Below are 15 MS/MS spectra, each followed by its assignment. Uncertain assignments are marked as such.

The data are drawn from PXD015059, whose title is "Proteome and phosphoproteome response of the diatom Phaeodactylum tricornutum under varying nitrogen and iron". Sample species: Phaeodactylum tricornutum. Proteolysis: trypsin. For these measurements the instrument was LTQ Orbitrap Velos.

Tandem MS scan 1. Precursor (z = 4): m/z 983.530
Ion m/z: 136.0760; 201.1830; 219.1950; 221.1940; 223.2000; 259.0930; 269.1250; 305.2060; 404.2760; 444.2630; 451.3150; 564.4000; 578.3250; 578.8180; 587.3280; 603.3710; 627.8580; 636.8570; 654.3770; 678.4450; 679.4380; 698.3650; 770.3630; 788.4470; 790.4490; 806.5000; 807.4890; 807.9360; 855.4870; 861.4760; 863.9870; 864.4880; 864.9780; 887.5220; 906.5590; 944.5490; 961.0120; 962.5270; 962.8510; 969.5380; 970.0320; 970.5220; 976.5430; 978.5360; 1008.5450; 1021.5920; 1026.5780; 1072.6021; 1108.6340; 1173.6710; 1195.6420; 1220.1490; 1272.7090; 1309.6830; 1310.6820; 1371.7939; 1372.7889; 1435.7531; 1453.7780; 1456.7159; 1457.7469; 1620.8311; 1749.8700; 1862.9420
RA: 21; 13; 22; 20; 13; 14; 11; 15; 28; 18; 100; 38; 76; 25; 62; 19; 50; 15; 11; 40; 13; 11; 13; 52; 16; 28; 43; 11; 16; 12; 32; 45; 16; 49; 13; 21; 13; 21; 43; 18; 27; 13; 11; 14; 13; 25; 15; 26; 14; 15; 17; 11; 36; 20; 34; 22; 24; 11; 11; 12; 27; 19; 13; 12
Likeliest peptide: (itraq8)-VQAGQVGQTVVQNLQTILEYFDSSDVQ(deam)NLK(itraq8) 70%; or (itraq8)-VQAGQVGQTVVQNLQTILEYFDSSDVQN(deam)LK(itraq8) 30%
Same sequence; the site is what is uncertain.
From protein: Uncharacterized protein (PTTT1_LOCUS4554, A0A8J9S010)
Protein positions: 150-179
Precursor neutral mass: 3930.091 Da
Peak assignments (best match):
451.3150,y1
788.4470,b5
887.5220,b6
807.4890,y4
678.4450,y3
564.4000,y2
1272.7090,b10
1310.6820,y9
404.2760,b1
1457.7469,y10
1072.6021,b8
1021.5920,y6
1372.7889,b11 isotope
1371.7939,b11
944.5490,b7
136.0760,imm(Y)
603.3710,b3
1620.8311,y11
1195.6420,y8
790.4490,y4-NH3
1173.6710,b9
1108.6340,y7
1749.8700,y12
906.5590,y5
1862.9420,y13

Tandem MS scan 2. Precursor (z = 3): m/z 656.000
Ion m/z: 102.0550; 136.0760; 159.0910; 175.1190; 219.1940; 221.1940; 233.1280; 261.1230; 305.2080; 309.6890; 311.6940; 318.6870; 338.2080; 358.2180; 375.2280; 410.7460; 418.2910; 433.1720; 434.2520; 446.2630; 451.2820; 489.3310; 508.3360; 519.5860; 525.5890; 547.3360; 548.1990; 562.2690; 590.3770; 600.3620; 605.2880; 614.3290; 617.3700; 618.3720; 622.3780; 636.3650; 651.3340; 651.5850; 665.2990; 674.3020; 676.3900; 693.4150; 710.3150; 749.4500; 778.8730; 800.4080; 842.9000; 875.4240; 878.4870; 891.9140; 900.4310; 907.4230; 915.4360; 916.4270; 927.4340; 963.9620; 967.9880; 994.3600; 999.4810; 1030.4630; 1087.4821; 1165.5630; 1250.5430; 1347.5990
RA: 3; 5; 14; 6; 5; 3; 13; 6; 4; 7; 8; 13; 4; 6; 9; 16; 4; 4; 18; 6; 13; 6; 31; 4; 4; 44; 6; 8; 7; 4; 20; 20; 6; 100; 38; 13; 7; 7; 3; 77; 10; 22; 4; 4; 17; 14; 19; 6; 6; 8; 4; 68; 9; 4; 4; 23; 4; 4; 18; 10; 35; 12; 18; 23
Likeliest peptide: (itraq8)-ELAPYGDDWYYIR at M+1 99%
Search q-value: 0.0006
From protein: 40S ribosomal protein S19 (PTTT1_LOCUS40327, A0A8J9X714)
Protein positions: 48-60
Precursor neutral mass: 1964.978 Da (M+1 peak)
Order not shown by the fragments: Y10-I12
Peak assignments:
618.3720,b3
674.3020,y10^2
547.3360,b2
1087.4821,y8
1347.5990,y10
614.3290,y4
434.2520,b1
1250.5430,y9
159.0910,imm(W)
800.4080,y5
233.1280,internal-PY-CO
1165.5630,b8
1030.4630,y7
915.4360,y6
590.3770,a3
175.1190,y1
548.1990,internal-PYGDD
261.1230,internal-PY
878.4870,b5
136.0760,imm(Y)
433.1720,internal-PYGD
600.3620,b3-H2O
665.2990,y10-H2O^2
102.0550,imm(E)

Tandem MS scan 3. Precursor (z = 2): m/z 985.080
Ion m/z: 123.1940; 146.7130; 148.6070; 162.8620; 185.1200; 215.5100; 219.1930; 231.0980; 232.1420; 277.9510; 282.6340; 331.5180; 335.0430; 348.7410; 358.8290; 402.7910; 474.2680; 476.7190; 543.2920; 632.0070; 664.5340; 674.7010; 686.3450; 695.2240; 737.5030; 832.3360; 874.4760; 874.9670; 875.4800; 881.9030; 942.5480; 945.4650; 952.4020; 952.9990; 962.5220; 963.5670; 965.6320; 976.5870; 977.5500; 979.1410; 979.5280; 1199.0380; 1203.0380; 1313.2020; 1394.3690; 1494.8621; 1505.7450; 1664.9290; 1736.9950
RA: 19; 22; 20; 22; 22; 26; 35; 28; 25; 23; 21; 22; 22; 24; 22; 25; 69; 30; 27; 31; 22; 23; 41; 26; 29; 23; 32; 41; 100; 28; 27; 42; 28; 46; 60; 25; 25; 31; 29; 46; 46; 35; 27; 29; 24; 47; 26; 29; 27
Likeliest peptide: (itraq8)-K(itraq8)VEFGLPDLEGR at M+1 55%; or something unlisted 45%
Precursor neutral mass: 1968.145 Da (M+1 peak)
Peak assignments:
474.2680,y4
1494.8621,b8
686.3450,y6
737.5030,b1
1736.9950,b10
965.6320,b3
232.1420,y2

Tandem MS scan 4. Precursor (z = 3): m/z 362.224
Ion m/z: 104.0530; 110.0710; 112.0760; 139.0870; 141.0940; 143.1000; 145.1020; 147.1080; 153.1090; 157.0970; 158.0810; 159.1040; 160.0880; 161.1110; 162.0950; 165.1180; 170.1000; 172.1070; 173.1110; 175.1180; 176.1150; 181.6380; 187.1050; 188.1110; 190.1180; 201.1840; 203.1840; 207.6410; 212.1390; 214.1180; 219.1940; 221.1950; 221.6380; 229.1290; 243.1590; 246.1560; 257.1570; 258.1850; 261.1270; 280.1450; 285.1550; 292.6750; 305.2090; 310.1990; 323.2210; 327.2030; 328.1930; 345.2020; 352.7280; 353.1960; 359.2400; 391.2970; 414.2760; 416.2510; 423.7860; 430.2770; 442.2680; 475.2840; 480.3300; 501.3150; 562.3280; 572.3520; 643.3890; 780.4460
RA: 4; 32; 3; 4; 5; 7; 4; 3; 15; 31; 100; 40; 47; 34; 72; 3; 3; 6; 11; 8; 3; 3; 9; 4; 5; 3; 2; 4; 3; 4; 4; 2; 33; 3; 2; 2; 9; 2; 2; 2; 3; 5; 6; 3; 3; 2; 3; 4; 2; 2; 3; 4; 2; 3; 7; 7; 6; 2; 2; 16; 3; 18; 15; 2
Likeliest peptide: (itraq8)-HAAAAIAR 99%
From protein: Adenosylhomocysteinase (PHATRDRAFT_18319, B7FT14)
Protein positions: 86-93
Precursor neutral mass: 1083.650 Da
Peptide ends: one end was not made by the enzyme
Order not shown by the fragments: none
Peak assignments:
221.6380,b1^2
110.0710,imm(H)
572.3520,y6
501.3150,y5
643.3890,y7
257.1570,b2^2
175.1180,y1
430.2770,y4
442.2680,b1
292.6750,b3^2
214.1180,internal-AAA
285.1550,internal-AAAA
229.1290,y2-NH3
359.2400,y3
328.1930,b4^2
327.2030,internal-AAAI
414.2760,a1
246.1560,y2

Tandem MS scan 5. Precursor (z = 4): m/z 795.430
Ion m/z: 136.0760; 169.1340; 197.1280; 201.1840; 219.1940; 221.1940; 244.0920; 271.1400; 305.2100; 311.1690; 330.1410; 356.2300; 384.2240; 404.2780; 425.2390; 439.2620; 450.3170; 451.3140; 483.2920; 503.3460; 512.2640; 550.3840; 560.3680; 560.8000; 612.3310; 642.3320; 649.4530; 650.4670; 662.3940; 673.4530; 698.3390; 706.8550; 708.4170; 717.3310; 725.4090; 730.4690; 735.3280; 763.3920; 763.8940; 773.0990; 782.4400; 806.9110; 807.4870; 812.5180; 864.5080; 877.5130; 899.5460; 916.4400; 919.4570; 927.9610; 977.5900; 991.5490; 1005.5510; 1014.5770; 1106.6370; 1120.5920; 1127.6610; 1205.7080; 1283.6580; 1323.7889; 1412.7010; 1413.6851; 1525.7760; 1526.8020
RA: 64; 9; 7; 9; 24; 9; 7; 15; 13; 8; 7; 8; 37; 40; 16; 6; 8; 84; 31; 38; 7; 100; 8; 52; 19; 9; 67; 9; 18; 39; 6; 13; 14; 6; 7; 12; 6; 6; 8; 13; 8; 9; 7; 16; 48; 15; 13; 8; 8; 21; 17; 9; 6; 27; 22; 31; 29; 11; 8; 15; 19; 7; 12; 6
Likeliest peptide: (itraq8)-VVGLGM(ox)NEYELSQNPVLDSYVVK(itraq8) at M+1 95%
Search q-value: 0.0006
From protein: Methyltransferase type 11 domain-containing protein (PTTT1_LOCUS7833, A0A8J9X1U8)
Protein positions: 94-116
Precursor neutral mass: 3177.691 Da (M+1 peak)
Order not shown by the fragments: S12-N14, P15-V16
Peak assignments:
550.3840,y2
451.3140,y1
649.4530,y3
136.0760,imm(Y)
404.2780,b1
673.4530,b4
503.3460,b2
1120.5920,b8
1127.6610,y7
1014.5770,y6
1412.7010,b10
662.3940,y9^2
812.5180,y4
425.2390,internal-PVLD
1323.7889,y9
877.5130,b6
899.5460,y5
305.2100,intact tag
1525.7760,b11
730.4690,b5
991.5490,b7
169.1340,internal-PV-CO
1283.6580,b9
560.3680,b3
311.1690,internal-NPV
197.1280,internal-PV
244.0920,internal-NE
330.1410,internal-SQN

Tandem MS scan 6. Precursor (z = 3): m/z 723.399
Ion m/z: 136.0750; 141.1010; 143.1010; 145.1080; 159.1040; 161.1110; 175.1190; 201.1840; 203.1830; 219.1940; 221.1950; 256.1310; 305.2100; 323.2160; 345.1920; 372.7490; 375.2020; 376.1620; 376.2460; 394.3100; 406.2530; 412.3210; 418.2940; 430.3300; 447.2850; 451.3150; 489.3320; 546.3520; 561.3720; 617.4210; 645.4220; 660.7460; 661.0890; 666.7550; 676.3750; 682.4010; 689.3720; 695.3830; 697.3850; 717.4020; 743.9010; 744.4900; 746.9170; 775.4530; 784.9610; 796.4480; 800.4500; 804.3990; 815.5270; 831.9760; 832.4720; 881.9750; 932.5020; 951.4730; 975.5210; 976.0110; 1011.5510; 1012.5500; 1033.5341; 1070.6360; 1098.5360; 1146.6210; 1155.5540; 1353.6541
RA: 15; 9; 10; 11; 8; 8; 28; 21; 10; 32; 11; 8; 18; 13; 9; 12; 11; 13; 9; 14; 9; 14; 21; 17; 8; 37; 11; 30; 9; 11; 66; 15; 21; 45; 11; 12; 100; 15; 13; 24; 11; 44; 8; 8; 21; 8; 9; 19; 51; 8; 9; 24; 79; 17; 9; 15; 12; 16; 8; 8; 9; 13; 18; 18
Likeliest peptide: (itraq8)-TYLPSRIEEVVALW(diox)R 90%
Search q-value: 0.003
From protein: Coatomer subunit beta' (COPbeta2, B7FZS9)
Protein positions: 780-794
Precursor neutral mass: 2167.175 Da
Order not shown by the fragments: S5-R6, L13-W14
Peak assignments:
175.1190,y1
881.9750,y14^2
717.4020,parent-H2O^3
305.2100,intact tag
136.0750,imm(Y)
695.3830,y11^2
1146.6210,y9
376.1620,y2-NH3
697.3850,b9^2
682.4010,b3
743.9010,y12^2
676.3750,y5
800.4500,y13^2
832.4720,b12^2 isotope
406.2530,b1
796.4480,b11^2
775.4530,y6
746.9170,b10^2
1033.5341,y8
831.9760,b12^2

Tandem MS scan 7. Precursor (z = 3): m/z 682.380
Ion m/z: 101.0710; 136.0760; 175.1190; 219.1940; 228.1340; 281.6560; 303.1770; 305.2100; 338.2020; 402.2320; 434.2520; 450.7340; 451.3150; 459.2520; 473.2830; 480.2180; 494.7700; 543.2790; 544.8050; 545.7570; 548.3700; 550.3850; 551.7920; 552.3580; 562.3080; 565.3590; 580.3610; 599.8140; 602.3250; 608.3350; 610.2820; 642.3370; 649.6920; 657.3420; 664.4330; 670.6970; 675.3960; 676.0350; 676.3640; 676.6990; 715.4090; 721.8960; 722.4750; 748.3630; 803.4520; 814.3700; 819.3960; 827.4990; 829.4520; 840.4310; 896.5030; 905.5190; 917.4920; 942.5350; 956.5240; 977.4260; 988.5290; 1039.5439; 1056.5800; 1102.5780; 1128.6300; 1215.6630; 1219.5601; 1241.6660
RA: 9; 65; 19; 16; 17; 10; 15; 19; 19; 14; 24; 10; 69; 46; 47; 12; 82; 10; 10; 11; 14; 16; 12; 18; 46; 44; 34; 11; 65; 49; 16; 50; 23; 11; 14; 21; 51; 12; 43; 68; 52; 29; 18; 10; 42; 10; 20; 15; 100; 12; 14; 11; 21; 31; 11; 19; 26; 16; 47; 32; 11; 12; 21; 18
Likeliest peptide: (itraq8)-EQLQNANLNLEAVQR at M+1 99%
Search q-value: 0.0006
From protein: t-SNARE coiled-coil homology domain-containing protein (PTTT1_LOCUS5710, A0A8J9TEC4)
Protein positions: 95-109
Precursor neutral mass: 2044.118 Da (M+1 peak)
Order not shown by the fragments: A12-V13
Peak assignments:
829.4520,y7
676.6990,parent-NH3^3 isotope
602.3250,y5
715.4090,y6
675.3960,b3
473.2830,y4
1056.5800,y9
562.3080,b2
676.3640,parent-NH3^3
803.4520,b4
1102.5780,b7
942.5350,y8
988.5290,b6
434.2520,b1
917.4920,b5
175.1190,y1
305.2100,intact tag
1241.6660,y11
228.1340,internal-NL
1039.5439,y9-NH3
303.1770,y2
676.0350,parent-H2O^3
1215.6630,b8
101.0710,imm(Q)

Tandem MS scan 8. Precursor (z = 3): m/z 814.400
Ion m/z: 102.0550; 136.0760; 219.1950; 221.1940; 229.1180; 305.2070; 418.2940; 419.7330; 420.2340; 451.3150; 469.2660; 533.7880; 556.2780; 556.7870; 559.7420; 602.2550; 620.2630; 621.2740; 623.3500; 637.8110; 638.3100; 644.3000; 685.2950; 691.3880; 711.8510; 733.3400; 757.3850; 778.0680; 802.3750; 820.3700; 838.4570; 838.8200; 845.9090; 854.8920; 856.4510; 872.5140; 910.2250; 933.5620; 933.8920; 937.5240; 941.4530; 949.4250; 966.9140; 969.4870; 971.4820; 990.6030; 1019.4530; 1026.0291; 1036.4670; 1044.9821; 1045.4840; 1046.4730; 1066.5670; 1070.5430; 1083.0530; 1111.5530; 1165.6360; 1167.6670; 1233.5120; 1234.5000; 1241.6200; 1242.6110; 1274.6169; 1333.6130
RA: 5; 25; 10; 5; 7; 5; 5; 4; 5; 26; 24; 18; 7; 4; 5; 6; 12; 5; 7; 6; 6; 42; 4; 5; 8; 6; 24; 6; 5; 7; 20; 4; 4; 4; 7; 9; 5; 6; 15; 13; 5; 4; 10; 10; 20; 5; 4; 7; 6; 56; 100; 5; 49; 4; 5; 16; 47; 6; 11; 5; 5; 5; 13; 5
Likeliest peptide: (itraq8)-YAATDDLGYFAQSIGTDDGR at M+1 50%; or (itraq8)-YAATDDLGYFAQ(deam)SIGTDDGR 20%; or something unlisted 30%
The extra dalton could be deamidation or an isotope peak.
Precursor neutral mass: 2440.178 Da (M+1 peak)
Peak assignments (best match):
136.0760,imm(Y)
1111.5530,b8
1274.6169,b9
620.2630,y6
820.3700,y8
733.3400,y7
602.2550,y6-H2O
802.3750,y8-H2O
941.4530,b6
685.2950,y13-NH3^2

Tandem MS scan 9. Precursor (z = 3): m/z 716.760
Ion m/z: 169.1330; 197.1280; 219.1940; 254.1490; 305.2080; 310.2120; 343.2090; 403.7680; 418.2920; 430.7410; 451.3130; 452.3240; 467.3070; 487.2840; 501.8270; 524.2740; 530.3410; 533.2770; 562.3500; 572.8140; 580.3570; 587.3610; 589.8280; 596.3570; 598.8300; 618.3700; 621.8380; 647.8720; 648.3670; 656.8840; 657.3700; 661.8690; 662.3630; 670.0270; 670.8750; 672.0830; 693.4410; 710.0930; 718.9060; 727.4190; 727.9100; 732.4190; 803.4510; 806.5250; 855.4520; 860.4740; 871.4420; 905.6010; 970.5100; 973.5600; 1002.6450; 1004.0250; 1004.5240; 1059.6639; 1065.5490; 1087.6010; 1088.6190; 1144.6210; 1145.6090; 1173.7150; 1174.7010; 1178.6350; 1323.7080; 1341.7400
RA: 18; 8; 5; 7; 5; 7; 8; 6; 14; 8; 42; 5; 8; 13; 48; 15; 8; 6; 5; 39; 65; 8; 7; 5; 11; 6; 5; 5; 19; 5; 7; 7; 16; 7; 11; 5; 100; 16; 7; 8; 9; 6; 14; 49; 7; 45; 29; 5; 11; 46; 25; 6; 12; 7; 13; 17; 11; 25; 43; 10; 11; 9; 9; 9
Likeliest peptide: (itraq8)-IAENAGINGPVIIEK(itraq8) at M+2 99%
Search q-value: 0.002
From protein: Chaperonin GroEL, chloroplastic (groEL, A0T0H6)
Protein positions: 456-470
Precursor neutral mass: 2147.258 Da (M+2 peak)
Order not shown by the fragments: A2-E3
Peak assignments:
693.4410,y3
580.3570,y2
806.5250,y4
501.8270,y6^2
973.5600,b7
860.4740,b6
451.3130,y1
1002.6450,y6
1144.6210,b9
169.1330,internal-PV-CO
1087.6010,b8
710.0930,parent-H2O^3
418.2920,b1
803.4510,b5
1173.7150,y8
1323.7080,b11-NH3
530.3410,y7^2
587.3610,y8^2
197.1280,internal-PV
254.1490,internal-GPV
310.2120,internal-PVI
1059.6639,y7
403.7680,y4^2
618.3700,b3
732.4190,b4
562.3500,y2-H2O
905.6010,y5

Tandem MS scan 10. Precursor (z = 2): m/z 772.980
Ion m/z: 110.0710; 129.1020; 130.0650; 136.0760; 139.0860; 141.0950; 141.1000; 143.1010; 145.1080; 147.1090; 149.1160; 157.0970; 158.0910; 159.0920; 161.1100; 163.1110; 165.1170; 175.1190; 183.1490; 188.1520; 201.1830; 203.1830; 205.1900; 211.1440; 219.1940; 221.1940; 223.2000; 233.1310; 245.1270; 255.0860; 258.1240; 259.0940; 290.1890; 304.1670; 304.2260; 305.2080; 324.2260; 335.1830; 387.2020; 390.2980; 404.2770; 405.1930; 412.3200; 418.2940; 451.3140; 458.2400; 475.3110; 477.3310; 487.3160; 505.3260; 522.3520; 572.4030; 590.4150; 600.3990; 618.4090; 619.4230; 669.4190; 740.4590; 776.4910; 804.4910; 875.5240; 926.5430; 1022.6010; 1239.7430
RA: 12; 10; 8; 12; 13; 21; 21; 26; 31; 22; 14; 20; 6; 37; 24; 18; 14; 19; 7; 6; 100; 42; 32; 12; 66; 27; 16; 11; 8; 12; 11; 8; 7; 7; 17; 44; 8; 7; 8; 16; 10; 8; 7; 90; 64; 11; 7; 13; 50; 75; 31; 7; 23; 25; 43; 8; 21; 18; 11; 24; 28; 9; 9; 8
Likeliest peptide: (itraq8)-LSIWAFAK(itraq8) at M+1 99%
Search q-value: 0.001
From protein: ER membrane protein complex subunit 1 (PHATR_43900, B5Y4Q1)
Protein positions: 144-151
Precursor neutral mass: 1543.945 Da (M+1 peak)
Order not shown by the fragments: none
Peak assignments:
418.2940,b1
505.3260,b2
451.3140,y1
487.3160,b2-H2O
305.2080,intact tag
618.4090,b3
159.0920,imm(W)
522.3520,y2
875.5240,b5
600.3990,b3-H2O
804.4910,b4
590.4150,a3
669.4190,y3
740.4590,y4
390.2980,a1
477.3310,a2
776.4910,a4
458.2400,internal-SIWA
258.1240,internal-WA
926.5430,y5
1022.6010,b6
405.1930,internal-WAF
387.2020,internal-SIW

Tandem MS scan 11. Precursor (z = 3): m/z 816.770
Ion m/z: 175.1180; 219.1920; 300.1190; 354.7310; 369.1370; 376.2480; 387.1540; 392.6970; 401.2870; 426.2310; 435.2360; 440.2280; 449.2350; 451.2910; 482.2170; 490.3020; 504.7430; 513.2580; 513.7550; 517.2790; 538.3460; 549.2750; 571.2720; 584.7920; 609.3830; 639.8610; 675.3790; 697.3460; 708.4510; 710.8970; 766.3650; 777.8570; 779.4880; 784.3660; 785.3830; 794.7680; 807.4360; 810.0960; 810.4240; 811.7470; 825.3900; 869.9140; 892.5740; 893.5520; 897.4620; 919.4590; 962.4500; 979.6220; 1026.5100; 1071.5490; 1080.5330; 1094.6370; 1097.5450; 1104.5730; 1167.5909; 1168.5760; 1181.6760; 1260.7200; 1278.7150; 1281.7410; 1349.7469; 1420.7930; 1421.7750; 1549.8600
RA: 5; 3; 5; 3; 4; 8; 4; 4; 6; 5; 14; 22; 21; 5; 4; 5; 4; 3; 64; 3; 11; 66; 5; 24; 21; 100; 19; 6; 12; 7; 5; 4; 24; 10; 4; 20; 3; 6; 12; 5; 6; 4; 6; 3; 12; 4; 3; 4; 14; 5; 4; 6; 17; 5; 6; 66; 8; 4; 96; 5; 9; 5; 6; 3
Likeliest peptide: (itraq8)-ASSM(ox)SIEAAPSDSLAVAHLIR at M+2 99%
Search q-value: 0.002
From protein: 2-oxoglutarate dehydrogenase, mitochondrial (PTTT1_LOCUS17809, A0A8J9X2L8)
Protein positions: 122-142
Precursor neutral mass: 2447.288 Da (M+2 peak)
Order not shown by the fragments: S2-M4
Peak assignments:
639.8610,y12^2
1278.7150,y12
1168.5760,b9
779.4880,y7
609.3830,y5
794.7680,parent-CH4SO^3
675.3790,y13^2
1097.5450,b8
1026.5100,b7
810.4240,parent-NH3^3
708.4510,y6
897.4620,b6
538.3460,y4
784.3660,b5
1349.7469,y13
376.2480,b1
1181.6760,y11
710.8970,y14^2
810.0960,parent-H2O^3
1094.6370,y10
697.3460,b4
892.5740,y8
401.2870,y3
300.1190,internal-PSD
571.2720,internal-PSDSLA
766.3650,b5-H2O
490.3020,y9^2
1420.7930,y14
175.1180,y1
979.6220,y9
387.1540,internal-PSDS
1260.7200,y12-H2O
1549.8600,y15
354.7310,y6^2

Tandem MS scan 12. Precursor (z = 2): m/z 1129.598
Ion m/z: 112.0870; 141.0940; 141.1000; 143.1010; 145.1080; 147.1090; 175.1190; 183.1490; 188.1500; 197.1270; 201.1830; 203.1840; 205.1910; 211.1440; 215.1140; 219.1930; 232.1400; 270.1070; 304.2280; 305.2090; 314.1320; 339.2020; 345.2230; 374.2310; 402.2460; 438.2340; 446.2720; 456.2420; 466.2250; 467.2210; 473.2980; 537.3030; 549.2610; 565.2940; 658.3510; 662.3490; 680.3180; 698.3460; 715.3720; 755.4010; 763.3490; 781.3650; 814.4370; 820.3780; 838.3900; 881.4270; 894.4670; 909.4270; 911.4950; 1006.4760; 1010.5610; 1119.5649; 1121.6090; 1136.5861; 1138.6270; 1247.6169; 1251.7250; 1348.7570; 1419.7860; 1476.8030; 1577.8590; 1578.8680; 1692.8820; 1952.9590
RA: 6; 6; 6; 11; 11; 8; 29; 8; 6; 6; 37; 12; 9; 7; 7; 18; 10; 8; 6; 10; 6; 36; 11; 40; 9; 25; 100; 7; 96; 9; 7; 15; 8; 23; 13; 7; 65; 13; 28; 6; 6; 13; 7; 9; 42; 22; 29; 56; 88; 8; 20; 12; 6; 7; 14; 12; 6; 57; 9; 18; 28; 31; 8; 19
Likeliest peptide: (itraq8)-C(cam)VDTGAPIQVPVGPDTLGR at M+2 99%
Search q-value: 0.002
From protein: ATP synthase subunit beta (atpB, B7FS46)
Protein positions: 92-110
Precursor neutral mass: 2257.181 Da (M+2 peak)
Order not shown by the fragments: C1-V2, P7-I8, P14-D15
Peak assignments:
446.2720,y4
466.2250,internal-PVGPD
911.4950,y9
1348.7570,y13
339.2020,internal-PIQ
1578.8680,y16 isotope
175.1190,y1
894.4670,y9-NH3
715.3720,y7
1577.8590,y16
1010.5610,y10
1476.8030,y15
1138.6270,y11
658.3510,y6
698.3460,y7-NH3
345.2230,y3
232.1400,y2
1419.7860,y14
270.1070,internal-GPD
1692.8820,y17
814.4370,y8
215.1140,y2-NH3
1121.6090,y11-NH3
314.1320,internal-PDT
112.0870,imm(R-NH3)

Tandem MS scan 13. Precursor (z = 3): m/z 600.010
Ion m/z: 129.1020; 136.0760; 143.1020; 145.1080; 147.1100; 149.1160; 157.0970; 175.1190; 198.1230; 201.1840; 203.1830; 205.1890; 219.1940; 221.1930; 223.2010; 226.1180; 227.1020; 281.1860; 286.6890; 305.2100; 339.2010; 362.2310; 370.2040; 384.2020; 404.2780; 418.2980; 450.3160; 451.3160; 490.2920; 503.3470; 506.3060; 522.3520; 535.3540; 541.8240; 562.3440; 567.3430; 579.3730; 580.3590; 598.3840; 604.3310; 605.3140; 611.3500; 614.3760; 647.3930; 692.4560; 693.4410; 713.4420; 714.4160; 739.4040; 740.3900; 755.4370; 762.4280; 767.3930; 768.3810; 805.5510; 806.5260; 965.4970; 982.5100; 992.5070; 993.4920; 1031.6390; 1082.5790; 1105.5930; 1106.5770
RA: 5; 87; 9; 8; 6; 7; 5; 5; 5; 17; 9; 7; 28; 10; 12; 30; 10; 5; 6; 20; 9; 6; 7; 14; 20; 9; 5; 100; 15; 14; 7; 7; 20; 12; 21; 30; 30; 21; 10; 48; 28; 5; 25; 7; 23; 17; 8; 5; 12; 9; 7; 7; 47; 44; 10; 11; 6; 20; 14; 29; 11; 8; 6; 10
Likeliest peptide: (itraq8)-GQNYPQLLQ(deam)K(itraq8) 75%; or (itraq8)-GQNYPQ(deam)LLQK(itraq8) 20%
Same sequence; the site is what is uncertain.
From protein: Uncharacterized protein (PTTT1_LOCUS41998, A0A8J9SC95)
Protein positions: 75-84
Precursor neutral mass: 1797.008 Da
Peak assignments (best match):
451.3160,y1
136.0760,imm(Y)
604.3310,b3
767.3930,b4
580.3590,y2
562.3440,y2-H2O
305.2100,intact tag
693.4410,y3
490.2920,b2
992.5070,b6
739.4040,a4
1031.6390,y6
806.5260,y4
339.2010,internal-PQL
362.2310,b1
1105.5930,b7

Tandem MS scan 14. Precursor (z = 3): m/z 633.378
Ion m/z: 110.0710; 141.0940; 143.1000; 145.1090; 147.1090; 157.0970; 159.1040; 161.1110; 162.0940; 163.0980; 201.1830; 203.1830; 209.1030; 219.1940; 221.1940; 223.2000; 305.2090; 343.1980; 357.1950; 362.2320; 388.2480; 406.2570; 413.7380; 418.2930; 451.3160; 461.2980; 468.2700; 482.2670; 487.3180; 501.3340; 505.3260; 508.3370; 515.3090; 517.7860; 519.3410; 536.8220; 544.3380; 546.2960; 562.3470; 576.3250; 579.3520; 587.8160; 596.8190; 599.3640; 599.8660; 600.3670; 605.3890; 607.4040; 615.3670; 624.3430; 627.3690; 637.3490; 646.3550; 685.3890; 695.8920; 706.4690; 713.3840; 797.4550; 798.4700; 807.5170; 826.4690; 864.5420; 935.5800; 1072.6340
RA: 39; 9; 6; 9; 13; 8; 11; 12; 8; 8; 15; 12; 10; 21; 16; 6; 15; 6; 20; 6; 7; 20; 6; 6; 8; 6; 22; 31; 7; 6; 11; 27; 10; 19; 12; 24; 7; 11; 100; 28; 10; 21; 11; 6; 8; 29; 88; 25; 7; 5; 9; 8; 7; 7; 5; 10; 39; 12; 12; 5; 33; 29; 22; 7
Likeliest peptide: (itraq8)-GVDHIHAGTVVGK(itraq8) 99%
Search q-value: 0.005
From protein: Ribulose bisphosphate carboxylase large chain (rbcL, Q9TK52)
Protein positions: 325-337
Precursor neutral mass: 1897.112 Da
Peptide ends: one end was not made by the enzyme
Order not shown by the fragments: none
Peak assignments:
110.0710,imm(H)
713.3840,b4
826.4690,b5
482.2670,b6^2
864.5420,y6
576.3250,b3
508.3370,y2
607.4040,y3
536.8220,y8^2
935.5800,y7
587.8160,b9-H2O^2
357.1950,b4^2
517.7860,b7^2
305.2090,intact tag
798.4700,a5
546.2960,b8^2
596.8190,b9^2
706.4690,y4
209.1030,internal-HA
627.3690,parent-H2O^3
157.0970,internal-VG
637.3490,b10-H2O^2
451.3160,y1
1072.6340,y8
646.3550,b10^2
685.3890,a4
362.2320,b1
461.2980,b2
413.7380,b5^2
807.5170,y5
695.8920,b11^2

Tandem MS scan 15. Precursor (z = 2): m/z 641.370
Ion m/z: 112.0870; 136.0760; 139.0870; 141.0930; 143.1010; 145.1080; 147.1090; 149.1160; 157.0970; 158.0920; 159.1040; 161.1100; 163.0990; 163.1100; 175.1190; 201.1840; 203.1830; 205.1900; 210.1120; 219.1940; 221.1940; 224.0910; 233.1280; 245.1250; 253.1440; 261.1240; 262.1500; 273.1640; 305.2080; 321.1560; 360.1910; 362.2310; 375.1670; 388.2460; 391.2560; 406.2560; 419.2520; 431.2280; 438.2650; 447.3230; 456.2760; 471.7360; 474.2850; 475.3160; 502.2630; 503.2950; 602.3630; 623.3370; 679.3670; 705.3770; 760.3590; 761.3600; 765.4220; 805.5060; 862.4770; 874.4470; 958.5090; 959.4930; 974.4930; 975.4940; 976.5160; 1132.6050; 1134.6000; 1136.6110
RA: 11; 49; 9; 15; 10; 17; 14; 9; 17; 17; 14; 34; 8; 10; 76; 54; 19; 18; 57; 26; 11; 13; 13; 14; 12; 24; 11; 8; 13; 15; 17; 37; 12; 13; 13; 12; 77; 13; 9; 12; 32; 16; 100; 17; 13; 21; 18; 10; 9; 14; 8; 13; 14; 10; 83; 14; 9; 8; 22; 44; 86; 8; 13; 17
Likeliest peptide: (itraq8)-NPYVAAVSR at M+1 99%
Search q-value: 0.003
From protein: Uncharacterized protein (PTTT1_LOCUS260, A0A8J9WZ15)
Protein positions: 156-164
Precursor neutral mass: 1280.725 Da (M+1 peak)
Order not shown by the fragments: A5-V7
Peak assignments:
862.4770,y8
419.2520,b1
175.1190,y1
136.0760,imm(Y)
503.2950,y5
602.3630,y6
360.1910,internal-PYV
158.0920,y1-NH3
245.1250,y2-NH3
765.4220,y7
431.2280,internal-PYVA
391.2560,a1
502.2630,internal-PYVAA
112.0870,imm(R-NH3)
262.1500,y2
679.3670,b3